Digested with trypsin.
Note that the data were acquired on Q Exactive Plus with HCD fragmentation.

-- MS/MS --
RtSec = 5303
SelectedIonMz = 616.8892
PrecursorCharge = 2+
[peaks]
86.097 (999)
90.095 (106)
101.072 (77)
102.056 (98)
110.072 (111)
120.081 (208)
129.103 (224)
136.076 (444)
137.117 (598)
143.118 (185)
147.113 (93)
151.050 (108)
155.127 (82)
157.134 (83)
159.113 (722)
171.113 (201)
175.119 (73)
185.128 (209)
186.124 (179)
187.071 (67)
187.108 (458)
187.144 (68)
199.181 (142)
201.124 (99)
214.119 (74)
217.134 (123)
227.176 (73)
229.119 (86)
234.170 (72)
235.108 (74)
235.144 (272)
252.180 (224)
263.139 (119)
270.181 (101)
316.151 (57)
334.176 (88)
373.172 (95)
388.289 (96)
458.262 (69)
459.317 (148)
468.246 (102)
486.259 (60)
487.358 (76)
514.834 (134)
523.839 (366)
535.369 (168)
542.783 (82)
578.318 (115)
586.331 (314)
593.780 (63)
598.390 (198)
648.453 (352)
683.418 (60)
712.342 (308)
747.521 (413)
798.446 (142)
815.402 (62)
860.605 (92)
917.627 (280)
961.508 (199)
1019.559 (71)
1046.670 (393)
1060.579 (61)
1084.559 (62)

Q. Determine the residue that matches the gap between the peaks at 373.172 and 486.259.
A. Here the gap is 113.087, a match for leucine or isoleucine (L/I) with its residue mass of 113.084.

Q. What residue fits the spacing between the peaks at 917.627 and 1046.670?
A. The spacing of 129.043 matches glutamate (E), whose residue mass is 129.043.

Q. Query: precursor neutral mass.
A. Evaluating 2 × (m/z − 1.00728) gives 1231.764 Da.

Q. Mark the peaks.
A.
- y1 +R(+10.01), 185.128
- y4 +TLK(+8.01), 535.369
- y5 +L, 648.453
- y6 +V, 747.521
- y7 +L, 860.605
- y8 +G, 917.627
- y8^2, 459.317
- y9 +E, 1046.670
- y9^2, 523.839
- b2 +SV, 187.108
- b3 +E, 316.151
- b4 +G, 373.172
- b5 +L, 486.259
- y9-18^2, 514.834
- b5-18, 468.246
- a2, 159.113
- a5, 458.262
- int(GL-28), 143.118
- int(GL), 171.113
- int(EG), 187.071
- int(VE-28), 201.124
- int(VE), 229.119
- int(GLV), 270.181
- imm L/I, 86.097
- imm E, 102.056

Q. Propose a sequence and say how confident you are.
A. SVEGLVLTLK(+8.01)R(+10.01)
Reliability: almost certain
Lower-ranked matches: n/a

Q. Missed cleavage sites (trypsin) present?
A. The peptide contains none.

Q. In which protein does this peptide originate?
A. Protein movement modulator (Motor, Q9W5A5), residues 133 to 143.

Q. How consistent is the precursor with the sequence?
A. The error is +1.6 ppm, given a calculated m/z of 616.8882.